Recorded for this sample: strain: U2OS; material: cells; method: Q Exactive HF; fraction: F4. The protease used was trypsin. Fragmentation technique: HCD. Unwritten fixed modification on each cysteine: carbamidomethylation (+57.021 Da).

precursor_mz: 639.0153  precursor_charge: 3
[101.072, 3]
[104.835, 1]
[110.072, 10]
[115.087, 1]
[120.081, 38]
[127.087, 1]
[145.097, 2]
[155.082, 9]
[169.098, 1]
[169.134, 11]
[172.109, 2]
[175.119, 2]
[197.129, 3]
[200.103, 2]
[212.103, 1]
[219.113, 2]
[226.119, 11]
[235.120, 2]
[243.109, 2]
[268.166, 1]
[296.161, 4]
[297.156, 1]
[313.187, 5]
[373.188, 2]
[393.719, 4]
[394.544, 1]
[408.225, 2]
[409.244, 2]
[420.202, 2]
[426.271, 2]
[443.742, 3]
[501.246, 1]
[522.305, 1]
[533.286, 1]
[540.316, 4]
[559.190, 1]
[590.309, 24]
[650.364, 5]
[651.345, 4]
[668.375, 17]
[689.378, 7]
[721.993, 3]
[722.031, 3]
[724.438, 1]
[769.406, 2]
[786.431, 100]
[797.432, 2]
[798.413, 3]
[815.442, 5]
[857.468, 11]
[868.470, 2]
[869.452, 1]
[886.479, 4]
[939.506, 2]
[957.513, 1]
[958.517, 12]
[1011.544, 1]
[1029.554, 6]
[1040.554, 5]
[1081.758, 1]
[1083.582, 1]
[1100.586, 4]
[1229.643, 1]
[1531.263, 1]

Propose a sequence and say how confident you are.
1. QAILNQFAATAPVGINMR - almost certain

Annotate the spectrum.
101.07	a1
120.08	immonium F
169.10	internal-AP
169.13	internal-PV-CO
172.11	a2
175.12	y1
197.13	internal-PV
200.10	b2
219.11	internal-FA
243.11	internal-NQ
268.17	internal-APV
296.16	b3-NH3
313.19	b3
393.72	y7^2
409.24	b4-NH3
420.20	y3
426.27	b4
522.31	b5-H2O
533.29	y4
540.32	b5
590.31	y5
650.36	b6-H2O
651.35	b6-NH3
668.38	b6
689.38	y6
769.41	y7-NH3
786.43	y7
797.43	b7-H2O
798.41	b7-NH3
815.44	b7
857.47	y8
868.47	b8-H2O
869.45	b8-NH3
886.48	b8
939.51	b9-H2O
957.51	b9
958.52	y9
1011.54	y10-H2O
1029.55	y10
1040.55	b10-H2O
1100.59	y11
1229.64	y12-H2O

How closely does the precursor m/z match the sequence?
Referenced to the computed m/z of 639.0121, the error is +5.0 ppm.